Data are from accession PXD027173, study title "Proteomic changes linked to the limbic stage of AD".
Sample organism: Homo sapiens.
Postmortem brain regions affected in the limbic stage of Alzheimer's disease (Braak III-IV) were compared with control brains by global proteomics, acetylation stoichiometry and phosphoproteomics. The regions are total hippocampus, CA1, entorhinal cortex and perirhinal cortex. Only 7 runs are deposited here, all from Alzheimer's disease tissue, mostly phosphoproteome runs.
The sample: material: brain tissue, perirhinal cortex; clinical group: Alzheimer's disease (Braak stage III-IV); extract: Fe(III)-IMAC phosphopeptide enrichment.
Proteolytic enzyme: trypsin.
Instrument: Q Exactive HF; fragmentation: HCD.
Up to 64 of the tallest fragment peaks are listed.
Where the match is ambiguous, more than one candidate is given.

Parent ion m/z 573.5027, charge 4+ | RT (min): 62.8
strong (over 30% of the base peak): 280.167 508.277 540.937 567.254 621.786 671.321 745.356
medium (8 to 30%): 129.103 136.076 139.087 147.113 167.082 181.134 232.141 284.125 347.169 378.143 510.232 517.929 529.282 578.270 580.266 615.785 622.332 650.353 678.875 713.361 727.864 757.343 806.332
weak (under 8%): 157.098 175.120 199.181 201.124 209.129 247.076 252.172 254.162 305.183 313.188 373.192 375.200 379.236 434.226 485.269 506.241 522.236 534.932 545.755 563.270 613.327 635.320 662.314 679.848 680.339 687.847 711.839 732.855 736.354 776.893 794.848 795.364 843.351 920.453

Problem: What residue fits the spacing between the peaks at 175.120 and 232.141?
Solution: The two peaks differ by 57.021; this matches glycine (G), residue mass 57.021.

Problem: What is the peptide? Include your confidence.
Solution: RPWPQHQC(+57.02)S(+79.97)APADLGYDGR [99%]

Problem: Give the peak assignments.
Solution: y5 567.254; b10-98^2+ 615.785; y2 232.141; b13^2+ 806.332; b13-98^2+ 757.343; y3 347.169; y4 510.232; internal-PAD 284.125; Imm-Y 136.076; b9-98^2+ 580.266; y6 680.339; b2 254.162; y1 175.120; b8^2+ 545.755; y7 795.364